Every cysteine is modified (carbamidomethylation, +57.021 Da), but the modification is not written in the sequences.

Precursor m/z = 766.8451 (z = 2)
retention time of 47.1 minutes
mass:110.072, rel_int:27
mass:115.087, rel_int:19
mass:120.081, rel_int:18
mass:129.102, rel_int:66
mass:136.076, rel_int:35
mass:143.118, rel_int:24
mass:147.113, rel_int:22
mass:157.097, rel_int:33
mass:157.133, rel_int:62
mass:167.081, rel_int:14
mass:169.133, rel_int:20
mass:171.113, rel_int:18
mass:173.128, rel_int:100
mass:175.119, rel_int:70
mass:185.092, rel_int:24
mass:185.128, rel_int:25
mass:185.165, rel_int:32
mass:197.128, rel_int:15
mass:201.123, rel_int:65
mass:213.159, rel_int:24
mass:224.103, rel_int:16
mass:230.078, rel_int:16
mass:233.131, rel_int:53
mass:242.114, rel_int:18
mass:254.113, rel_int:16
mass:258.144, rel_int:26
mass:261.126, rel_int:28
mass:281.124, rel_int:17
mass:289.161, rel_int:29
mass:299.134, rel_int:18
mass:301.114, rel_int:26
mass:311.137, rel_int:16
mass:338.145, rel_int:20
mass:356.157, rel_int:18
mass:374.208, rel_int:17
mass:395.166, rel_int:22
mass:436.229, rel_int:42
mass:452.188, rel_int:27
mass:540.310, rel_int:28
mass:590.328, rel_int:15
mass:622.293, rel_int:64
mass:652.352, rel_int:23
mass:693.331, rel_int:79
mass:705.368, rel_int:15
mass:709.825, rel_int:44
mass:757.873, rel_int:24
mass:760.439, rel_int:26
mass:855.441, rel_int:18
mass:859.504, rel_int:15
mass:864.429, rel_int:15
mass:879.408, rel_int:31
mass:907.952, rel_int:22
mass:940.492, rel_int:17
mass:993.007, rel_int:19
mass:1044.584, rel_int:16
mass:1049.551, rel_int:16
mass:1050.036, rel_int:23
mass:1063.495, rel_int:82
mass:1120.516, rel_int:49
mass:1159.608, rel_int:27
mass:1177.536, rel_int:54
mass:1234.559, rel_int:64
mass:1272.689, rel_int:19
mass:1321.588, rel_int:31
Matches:
#1 GGPSGGGPSWAGEFGGR [very strong, 99%]
Monoisotopic mass: 1531.6804 Da | Error: -3.1 ppm | Backbone bonds with an ion: 12 of 16 | Source protein: NADP(+)-dependent formate dehydrogenase subunit beta (fdhB, P77907) | Species: Moorella thermoacetica | Precursor neutral mass: 1531.676 Da
Identified fragments:
mass:110.072, rel_int:27, ion:none
mass:115.087, rel_int:19, ion:none
mass:120.081, rel_int:18, ion:imm(F)
mass:129.102, rel_int:66, ion:none
mass:136.076, rel_int:35, ion:none
mass:143.118, rel_int:24, ion:none
mass:147.113, rel_int:22, ion:none
mass:157.097, rel_int:33, ion:none
mass:157.133, rel_int:62, ion:none
mass:167.081, rel_int:14, ion:none
mass:169.133, rel_int:20, ion:none
mass:171.113, rel_int:18, ion:none
mass:173.128, rel_int:100, ion:none
mass:175.119, rel_int:70, ion:y(1)
mass:185.092, rel_int:24, ion:none
mass:185.128, rel_int:25, ion:none
mass:185.165, rel_int:32, ion:none
mass:197.128, rel_int:15, ion:none
mass:201.123, rel_int:65, ion:none
mass:213.159, rel_int:24, ion:none
mass:224.103, rel_int:16, ion:int(GPS-H2O)
mass:230.078, rel_int:16, ion:none
mass:233.131, rel_int:53, ion:none
mass:242.114, rel_int:18, ion:int(GPS)
mass:254.113, rel_int:16, ion:none
mass:258.144, rel_int:26, ion:none
mass:261.126, rel_int:28, ion:none
mass:281.124, rel_int:17, ion:b(4)-H2O
mass:289.161, rel_int:29, ion:y(3)
mass:299.134, rel_int:18, ion:b(4)
mass:301.114, rel_int:26, ion:none
mass:311.137, rel_int:16, ion:none
mass:338.145, rel_int:20, ion:b(5)-H2O
mass:356.157, rel_int:18, ion:b(5)
mass:374.208, rel_int:17, ion:none
mass:395.166, rel_int:22, ion:b(6)-H2O
mass:436.229, rel_int:42, ion:y(4)
mass:452.188, rel_int:27, ion:b(7)-H2O
mass:540.310, rel_int:28, ion:none
mass:590.328, rel_int:15, ion:none
mass:622.293, rel_int:64, ion:y(6)
mass:652.352, rel_int:23, ion:none
mass:693.331, rel_int:79, ion:y(7)
mass:705.368, rel_int:15, ion:none
mass:709.825, rel_int:44, ion:y(15)^2
mass:757.873, rel_int:24, ion:none
mass:760.439, rel_int:26, ion:none
mass:855.441, rel_int:18, ion:none
mass:859.504, rel_int:15, ion:none
mass:864.429, rel_int:15, ion:none
mass:879.408, rel_int:31, ion:y(8)
mass:907.952, rel_int:22, ion:none
mass:940.492, rel_int:17, ion:none
mass:993.007, rel_int:19, ion:none
mass:1044.584, rel_int:16, ion:none
mass:1049.551, rel_int:16, ion:none
mass:1050.036, rel_int:23, ion:none
mass:1063.495, rel_int:82, ion:y(10)
mass:1120.516, rel_int:49, ion:y(11)
mass:1159.608, rel_int:27, ion:none
mass:1177.536, rel_int:54, ion:y(12)
mass:1234.559, rel_int:64, ion:y(13)
mass:1272.689, rel_int:19, ion:none
mass:1321.588, rel_int:31, ion:y(14)

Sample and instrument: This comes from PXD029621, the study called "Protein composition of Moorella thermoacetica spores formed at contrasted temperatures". Species sampled: Moorella thermoacetica ATCC 39073. Spores lysed by bead beating, proteins given a short SDS-PAGE migration and in-gel trypsin digestion; nanoLC C18 75-min gradient on a Q Exactive Plus, data-dependent HCD, label-free spectral counting. Proteins were cut into peptides with trypsin. Fragmentation by HCD; spectra measured on Exactive Plus.